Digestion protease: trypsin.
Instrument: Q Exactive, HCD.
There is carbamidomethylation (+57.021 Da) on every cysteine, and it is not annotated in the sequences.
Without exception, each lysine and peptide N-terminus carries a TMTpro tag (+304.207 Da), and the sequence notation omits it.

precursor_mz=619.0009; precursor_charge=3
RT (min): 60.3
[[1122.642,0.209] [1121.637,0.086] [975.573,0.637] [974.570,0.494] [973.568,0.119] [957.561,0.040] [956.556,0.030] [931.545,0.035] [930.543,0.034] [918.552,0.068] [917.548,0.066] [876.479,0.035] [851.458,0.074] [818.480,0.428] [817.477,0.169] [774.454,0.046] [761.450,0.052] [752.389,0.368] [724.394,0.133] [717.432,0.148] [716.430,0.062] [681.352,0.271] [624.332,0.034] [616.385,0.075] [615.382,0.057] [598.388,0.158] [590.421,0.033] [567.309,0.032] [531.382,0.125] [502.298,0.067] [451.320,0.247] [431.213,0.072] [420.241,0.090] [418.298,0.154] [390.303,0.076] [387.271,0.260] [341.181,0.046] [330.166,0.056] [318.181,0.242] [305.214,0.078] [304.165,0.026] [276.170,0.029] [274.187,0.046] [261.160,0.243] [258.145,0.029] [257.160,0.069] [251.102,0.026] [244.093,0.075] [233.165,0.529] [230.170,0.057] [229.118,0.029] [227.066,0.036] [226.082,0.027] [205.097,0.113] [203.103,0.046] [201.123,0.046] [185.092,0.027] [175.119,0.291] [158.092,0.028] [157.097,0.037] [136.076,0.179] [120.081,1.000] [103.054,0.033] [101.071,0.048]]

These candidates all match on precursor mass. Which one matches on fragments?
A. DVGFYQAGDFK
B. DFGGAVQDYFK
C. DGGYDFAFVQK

Final answer: B, DFGGAVQDYFK. A count of matched b and y ions gives 3 for A, 10 for B and 2 for C.

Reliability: near certain, 99%
Fragment assignments:
ion	m/z
imm(Q)	101.071
imm(F)	120.081
imm(Y)	136.076
cleaved tag	305.214
b1	420.241
y1	451.320
b2	567.309
y2	598.388
b3	624.332
b4	681.352
a5	724.394
b5	752.389
y3	761.450
b6	851.458
y4	876.479